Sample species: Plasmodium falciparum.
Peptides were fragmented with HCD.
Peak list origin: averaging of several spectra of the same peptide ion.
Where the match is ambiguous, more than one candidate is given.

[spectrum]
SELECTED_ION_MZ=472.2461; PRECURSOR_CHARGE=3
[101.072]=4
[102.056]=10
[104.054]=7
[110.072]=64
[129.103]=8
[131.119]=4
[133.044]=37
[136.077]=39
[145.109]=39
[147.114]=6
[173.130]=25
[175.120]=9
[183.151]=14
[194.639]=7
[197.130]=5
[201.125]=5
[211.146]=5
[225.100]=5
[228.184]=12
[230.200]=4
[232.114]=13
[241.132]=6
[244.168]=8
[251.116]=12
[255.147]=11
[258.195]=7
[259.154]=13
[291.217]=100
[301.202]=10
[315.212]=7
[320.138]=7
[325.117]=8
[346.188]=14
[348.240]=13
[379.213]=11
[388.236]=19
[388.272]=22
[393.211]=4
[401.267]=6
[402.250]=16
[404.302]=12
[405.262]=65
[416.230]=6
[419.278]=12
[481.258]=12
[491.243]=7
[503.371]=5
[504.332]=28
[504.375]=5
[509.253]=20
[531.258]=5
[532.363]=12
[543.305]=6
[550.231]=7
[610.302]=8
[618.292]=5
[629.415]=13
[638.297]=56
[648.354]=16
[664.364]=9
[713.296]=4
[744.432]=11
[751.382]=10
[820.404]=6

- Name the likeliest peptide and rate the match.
  (itraq4)-NSYELC(cam)VNK(itraq4) (0.99)

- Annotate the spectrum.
  291.217 y1, 405.262 y2, 504.332 y3, 664.364 y4, 259.154 b1, 346.188 b2, 509.253 b3, 638.297 b4, 751.382 b5, 388.236 y2-NH3, 491.243 b3-H2O, 481.258 a3, 610.302 a4, 102.056 Imm-E, 133.044 Imm-C(cam), 136.077 Imm-Y, 145.109 intact tag

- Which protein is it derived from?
  Peptidyl-prolyl cis-trans isomerase FKBP35 (FKBP35, Q8I4V8), residues 266 to 274.

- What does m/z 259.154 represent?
  The peak at m/z 259.154 is the ion b1, which here means the first residue (N), charge 1+.

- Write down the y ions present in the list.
  y1, y2, y3 and y4.

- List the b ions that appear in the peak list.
  b1, b2, b3, b4 and b5.